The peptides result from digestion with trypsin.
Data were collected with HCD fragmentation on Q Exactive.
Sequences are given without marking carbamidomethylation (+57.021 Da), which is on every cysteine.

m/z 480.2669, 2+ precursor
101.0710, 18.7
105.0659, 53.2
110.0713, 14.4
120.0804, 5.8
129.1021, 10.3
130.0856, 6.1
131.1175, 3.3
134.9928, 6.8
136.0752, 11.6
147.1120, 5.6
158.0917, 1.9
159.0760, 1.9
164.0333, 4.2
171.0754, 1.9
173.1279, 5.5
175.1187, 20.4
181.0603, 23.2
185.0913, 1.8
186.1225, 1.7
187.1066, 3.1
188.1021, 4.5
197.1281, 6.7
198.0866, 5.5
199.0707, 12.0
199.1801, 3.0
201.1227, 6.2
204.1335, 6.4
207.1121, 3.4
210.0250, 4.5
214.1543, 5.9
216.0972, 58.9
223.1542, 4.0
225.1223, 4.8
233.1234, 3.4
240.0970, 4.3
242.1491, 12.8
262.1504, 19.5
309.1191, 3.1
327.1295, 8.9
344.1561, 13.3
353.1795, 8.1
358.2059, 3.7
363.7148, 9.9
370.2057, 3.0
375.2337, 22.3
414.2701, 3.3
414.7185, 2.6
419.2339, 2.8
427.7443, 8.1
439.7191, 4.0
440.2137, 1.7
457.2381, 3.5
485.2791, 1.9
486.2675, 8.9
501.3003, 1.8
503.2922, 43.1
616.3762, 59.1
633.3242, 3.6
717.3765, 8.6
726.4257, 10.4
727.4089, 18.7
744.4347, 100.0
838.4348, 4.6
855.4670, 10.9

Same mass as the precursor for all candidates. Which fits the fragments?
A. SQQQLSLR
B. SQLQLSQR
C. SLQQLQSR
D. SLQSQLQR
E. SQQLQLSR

SQQLQLSR, choice E.

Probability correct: 0.99
Marked peaks: 175.12 -> y1 | 262.15 -> y2 | 375.23 -> y3 | 503.29 -> y4 | 616.38 -> y5 | 744.43 -> y6 | 216.10 -> b2 | 344.16 -> b3 | 457.24 -> b4 | 158.09 -> y1-NH3 | 358.21 -> y3-NH3 | 485.28 -> y4-H2O | 486.27 -> y4-NH3 | 726.43 -> y6-H2O | 727.41 -> y6-NH3 | 363.71 -> y6-H2O²⁺ | 855.47 -> y7-NH3 | 427.74 -> y7-H2O²⁺ | 198.09 -> b2-H2O | 199.07 -> b2-NH3 | 327.13 -> b3-NH3 | 440.21 -> b4-NH3 | 188.10 -> a2 | 173.13 -> int LS-CO | 201.12 -> int LS | 214.15 -> int QL-CO | 242.15 -> int QL | 370.21 -> int QQL | 101.07 -> imm. Q